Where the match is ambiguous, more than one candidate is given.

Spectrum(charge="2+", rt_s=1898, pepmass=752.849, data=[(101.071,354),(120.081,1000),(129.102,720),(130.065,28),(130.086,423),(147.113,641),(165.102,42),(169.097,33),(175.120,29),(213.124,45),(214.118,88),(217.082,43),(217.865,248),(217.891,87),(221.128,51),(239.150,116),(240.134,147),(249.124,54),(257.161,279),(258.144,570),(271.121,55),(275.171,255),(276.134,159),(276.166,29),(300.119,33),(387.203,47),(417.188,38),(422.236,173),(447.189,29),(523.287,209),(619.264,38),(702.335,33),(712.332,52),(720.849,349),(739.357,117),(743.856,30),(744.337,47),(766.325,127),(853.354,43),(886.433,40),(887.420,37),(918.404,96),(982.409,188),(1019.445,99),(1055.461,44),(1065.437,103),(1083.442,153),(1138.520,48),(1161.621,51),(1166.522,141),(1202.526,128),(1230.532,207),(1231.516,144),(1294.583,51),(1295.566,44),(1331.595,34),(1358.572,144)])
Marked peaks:
immonium Q	101.071
immonium F	120.081
y1-H2O+	129.102
y1-NH3+	130.086
y1+	147.113
int(SE)	217.082
int(TF-CO)	221.128
int(TF)	249.124
y2-H2O+	257.161
y2-NH3+	258.144
y2+	275.171
int(FQ)	276.134
y3+	422.236
y4+	523.287
b4+	619.264
b5-CH4SO+	702.335
p-CH4SO++	720.849
y6+	739.357
p-H2O++	743.856
p-NH3++	744.337
b5+	766.325
b6+	853.354
y7+	886.433
b7-CH4SO+	918.404
b7+	982.409
a8+	1055.461
b8-H2O+	1065.437
b8+	1083.442
b9-CH4SO+	1166.522
a9+	1202.526
b9+	1230.532
b10-CH4SO+	1294.583
b10+	1358.572
Peptide candidates:
1. M[+15.9949]REWFSETFQK, probability 60%
2. MREW[+15.9949]FSETFQK, probability 35%
These differ only in where the modification sits.
Species: Homo sapiens

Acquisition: Organism(s): Homo sapiens. Sample details: material: HDL from plasma; clinical group: healthy control (potential kidney donor). Digest: trypsin. Instrument used: Q Exactive.